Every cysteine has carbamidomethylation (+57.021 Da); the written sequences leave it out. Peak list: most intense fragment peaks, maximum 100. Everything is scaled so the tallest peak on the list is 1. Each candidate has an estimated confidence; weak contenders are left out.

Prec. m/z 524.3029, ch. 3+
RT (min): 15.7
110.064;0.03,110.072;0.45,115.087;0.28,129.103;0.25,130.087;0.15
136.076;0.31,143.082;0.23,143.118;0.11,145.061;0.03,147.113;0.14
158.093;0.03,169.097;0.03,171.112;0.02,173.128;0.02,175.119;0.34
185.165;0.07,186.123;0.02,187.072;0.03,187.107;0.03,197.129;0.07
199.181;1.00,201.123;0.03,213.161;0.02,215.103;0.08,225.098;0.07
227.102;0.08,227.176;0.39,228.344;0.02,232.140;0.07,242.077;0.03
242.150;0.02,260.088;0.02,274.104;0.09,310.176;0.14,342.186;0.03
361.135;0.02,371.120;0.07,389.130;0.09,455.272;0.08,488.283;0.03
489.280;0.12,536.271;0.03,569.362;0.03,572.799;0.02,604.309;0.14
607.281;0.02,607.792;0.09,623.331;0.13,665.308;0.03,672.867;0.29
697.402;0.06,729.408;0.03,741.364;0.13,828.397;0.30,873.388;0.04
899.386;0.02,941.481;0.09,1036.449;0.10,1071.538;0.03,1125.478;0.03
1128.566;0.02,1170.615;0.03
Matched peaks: a2 at 199.181, b2 at 227.176, y1 at 175.119, y12++ at 672.867, y11++ at 623.331, y8-H2O at 941.481, y4 at 488.283, y13++ at 729.408, y1-NH3 at 158.093
Plausible peptides:
1. IIVTGKDRAEALER (90%)
Modified residues: none; Theoretical neutral mass: 1569.8839 Da; Error: +1.9 ppm; Explained intensity: 34%; Cleavages seen: 5 of 13; Order taken from the database: T4-E10, A11-E13

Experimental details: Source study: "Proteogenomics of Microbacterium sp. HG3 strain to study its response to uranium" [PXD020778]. Organism of origin: Microbacterium sp. Sample conditions: strain: HG3. Proteins were digested with trypsin. MS/MS acquired on Q Exactive HF.